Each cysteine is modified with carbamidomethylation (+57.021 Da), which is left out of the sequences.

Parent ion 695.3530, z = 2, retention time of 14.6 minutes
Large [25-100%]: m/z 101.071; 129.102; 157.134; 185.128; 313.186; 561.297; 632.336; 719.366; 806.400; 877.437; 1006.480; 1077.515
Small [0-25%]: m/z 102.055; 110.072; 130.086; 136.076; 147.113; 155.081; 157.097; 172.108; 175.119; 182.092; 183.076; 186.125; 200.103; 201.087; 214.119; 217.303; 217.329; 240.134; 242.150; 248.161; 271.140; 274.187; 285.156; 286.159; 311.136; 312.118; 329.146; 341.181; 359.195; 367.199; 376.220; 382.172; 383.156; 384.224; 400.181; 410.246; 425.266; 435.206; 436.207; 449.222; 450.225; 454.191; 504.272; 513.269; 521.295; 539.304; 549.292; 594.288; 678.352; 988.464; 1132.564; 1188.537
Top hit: ALQAEASSAGQQTK
Confidence: almost certain
PTMs: none
Formula: C56H96N18O23
Explained intensity: 75%
Bonds covered: 12 of 13
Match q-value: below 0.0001
Precursor neutral mass: 1388.691 Da
Order not fixed by the main ion series: A1-L2
Matched peaks:
m/z 101.071: Imm-Q
m/z 102.055: Imm-E
m/z 129.102: y1-H2O
m/z 130.086: y1-NH3
m/z 147.113: y1
m/z 157.134: a2
m/z 172.108: internal QA-CO
m/z 183.076: internal AE-H2O
m/z 185.128: b2
m/z 200.103: internal QA
m/z 201.087: internal AE
m/z 242.150: internal LQ
m/z 248.161: y2
m/z 311.136: internal QAE-H2O
m/z 313.186: b3
m/z 329.146: internal QAE
m/z 359.195: y3-NH3
m/z 367.199: b4-NH3
m/z 376.220: y3
m/z 384.224: b4
m/z 400.181: internal QAEA
m/z 504.272: y4
m/z 513.269: b5
m/z 561.297: y5
m/z 594.288: y12-H2O++
m/z 632.336: y6
m/z 719.366: y7
m/z 806.400: y8
m/z 877.437: y9
m/z 988.464: y10-H2O
m/z 1006.480: y10
m/z 1077.515: y11
m/z 1188.537: y12-NH3

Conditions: Organism of origin: Giardia duodenalis assemblage B. Recorded for this sample: strain: WBC6; material: trophozoites; genotype: wild type (untransfected); medium: modified TYI-S-33. Proteolysis: trypsin. How were the spectra acquired? On Q Exactive HF, using HCD.